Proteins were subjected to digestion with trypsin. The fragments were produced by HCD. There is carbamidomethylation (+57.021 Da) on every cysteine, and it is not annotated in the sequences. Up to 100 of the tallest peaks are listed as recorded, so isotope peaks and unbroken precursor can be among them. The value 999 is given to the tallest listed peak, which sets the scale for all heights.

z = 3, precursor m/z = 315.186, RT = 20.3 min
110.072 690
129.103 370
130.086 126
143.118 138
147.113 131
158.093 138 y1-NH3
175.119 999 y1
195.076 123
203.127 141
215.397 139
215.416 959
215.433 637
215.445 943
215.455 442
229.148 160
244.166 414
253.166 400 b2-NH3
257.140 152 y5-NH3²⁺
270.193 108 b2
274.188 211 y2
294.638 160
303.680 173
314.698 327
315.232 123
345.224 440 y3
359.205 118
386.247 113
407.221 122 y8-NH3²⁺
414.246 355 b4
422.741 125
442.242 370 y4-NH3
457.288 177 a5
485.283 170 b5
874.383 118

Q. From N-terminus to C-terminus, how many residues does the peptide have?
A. The peptide has 9 residues.

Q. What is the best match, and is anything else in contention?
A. LRGSANAVR
Assignment confidence: 0.99
Other contenders: -

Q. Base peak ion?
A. The ion observed at m/z 175.119 is y1. It represents the last residue (R), charge 1+.